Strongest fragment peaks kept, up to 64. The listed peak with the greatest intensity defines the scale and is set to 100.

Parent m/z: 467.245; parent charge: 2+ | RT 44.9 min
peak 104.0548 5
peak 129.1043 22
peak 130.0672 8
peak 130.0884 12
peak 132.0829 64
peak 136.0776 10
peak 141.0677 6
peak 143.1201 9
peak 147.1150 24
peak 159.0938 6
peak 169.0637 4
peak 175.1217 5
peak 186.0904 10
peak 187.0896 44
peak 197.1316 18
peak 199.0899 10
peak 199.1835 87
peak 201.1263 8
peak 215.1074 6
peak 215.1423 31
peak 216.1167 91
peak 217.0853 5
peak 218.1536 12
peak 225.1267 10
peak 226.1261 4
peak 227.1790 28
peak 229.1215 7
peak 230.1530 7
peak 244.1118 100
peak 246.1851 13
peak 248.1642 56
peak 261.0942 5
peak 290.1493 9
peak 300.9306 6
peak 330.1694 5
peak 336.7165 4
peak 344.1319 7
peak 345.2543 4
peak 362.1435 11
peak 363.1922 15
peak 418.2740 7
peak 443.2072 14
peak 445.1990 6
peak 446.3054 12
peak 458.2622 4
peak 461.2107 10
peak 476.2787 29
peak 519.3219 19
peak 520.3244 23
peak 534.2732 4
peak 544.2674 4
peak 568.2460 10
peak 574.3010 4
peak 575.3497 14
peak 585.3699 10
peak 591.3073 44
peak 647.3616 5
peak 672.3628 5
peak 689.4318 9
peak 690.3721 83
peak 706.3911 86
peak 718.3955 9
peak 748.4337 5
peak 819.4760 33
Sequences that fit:
* GWVDLDTK - 0.99
PTMs: none | Chemical formula: C42H64N10O14 | Monoisotopic mass: 932.4603 Da | Share of listed intensity explained: 41% | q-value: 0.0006 | Organism: Brochothrix thermosphacta | Observed mass: 932.475 Da | Residues the ladder does not order: G1-W2
Peak labels: y1-H2O = 129.1043, y1-NH3 = 130.0884, y1 = 147.1150, imm(W) = 159.0938, a2 = 216.1167, y2-H2O = 230.1530, b2 = 244.1118, y2 = 248.1642, int. LDT = 330.1694, y3 = 363.1922, int. DLDT = 445.1990, y4 = 476.2787, y5 = 591.3073, y6-H2O = 672.3628, y6 = 690.3721

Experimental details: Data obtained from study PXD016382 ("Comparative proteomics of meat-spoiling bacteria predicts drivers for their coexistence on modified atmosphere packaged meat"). Conditions of this sample: material: bacterial cells; medium: meat simulation medium; time: exponential growth phase. The peptides come from proteins digested with trypsin. Peptides were fragmented with HCD and the spectra were recorded on Q Exactive HF-X.